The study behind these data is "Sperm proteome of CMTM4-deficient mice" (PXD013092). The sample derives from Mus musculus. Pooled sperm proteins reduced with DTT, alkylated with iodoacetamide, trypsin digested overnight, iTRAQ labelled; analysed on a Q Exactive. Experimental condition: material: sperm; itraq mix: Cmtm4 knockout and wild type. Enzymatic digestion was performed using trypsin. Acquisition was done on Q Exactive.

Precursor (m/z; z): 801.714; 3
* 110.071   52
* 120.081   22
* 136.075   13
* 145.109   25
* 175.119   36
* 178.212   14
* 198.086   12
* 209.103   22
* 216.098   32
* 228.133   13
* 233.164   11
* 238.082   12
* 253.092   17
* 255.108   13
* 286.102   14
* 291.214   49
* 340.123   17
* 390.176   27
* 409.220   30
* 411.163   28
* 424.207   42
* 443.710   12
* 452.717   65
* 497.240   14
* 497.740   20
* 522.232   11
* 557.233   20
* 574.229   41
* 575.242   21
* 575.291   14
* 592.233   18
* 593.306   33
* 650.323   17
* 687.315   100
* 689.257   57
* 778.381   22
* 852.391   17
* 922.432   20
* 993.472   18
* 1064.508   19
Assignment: [iTRAQ4plex]-YTPSGQSGAAASESLFISN[Deamidated]HAY - probable, 90%
Explained intensity: 50% | Bonds covered: 10 of 21 | Source protein: Fructose-bisphosphate aldolase A (Aldoa, P05064) | Protein positions: 343-364 | Measured neutral mass: 2402.120 Da
Identified fragments:
* 110.071   52 "immonium H"
* 120.081   22 "immonium F"
* 136.075   13 "immonium Y"
* 145.109   25 "cleaved tag"
* 175.119   36 "unassigned"
* 178.212   14 "unassigned"
* 198.086   12 "int QS-H2O"
* 209.103   22 "int HA"
* 216.098   32 "int QS"
* 228.133   13 "unassigned"
* 233.164   11 "unassigned"
* 238.082   12 "unassigned"
* 253.092   17 "int N[Deamidated]H"
* 255.108   13 "unassigned"
* 286.102   14 "unassigned"
* 291.214   49 "unassigned"
* 340.123   17 "int SN[Deamidated]H"
* 390.176   27 "y(3)"
* 409.220   30 "b(2)"
* 411.163   28 "int SN[Deamidated]HA"
* 424.207   42 "unassigned"
* 443.710   12 "unassigned"
* 452.717   65 "unassigned"
* 497.240   14 "unassigned"
* 497.740   20 "unassigned"
* 522.232   11 "unassigned"
* 557.233   20 "unassigned"
* 574.229   41 "y(5)-H2O"
* 575.242   21 "unassigned"
* 575.291   14 "b(4)-H2O"
* 592.233   18 "y(5)"
* 593.306   33 "b(4)"
* 650.323   17 "b(5)"
* 687.315   100 "unassigned"
* 689.257   57 "unassigned"
* 778.381   22 "b(6)"
* 852.391   17 "y(7)"
* 922.432   20 "b(8)"
* 993.472   18 "b(9)"
* 1064.508   19 "b(10)"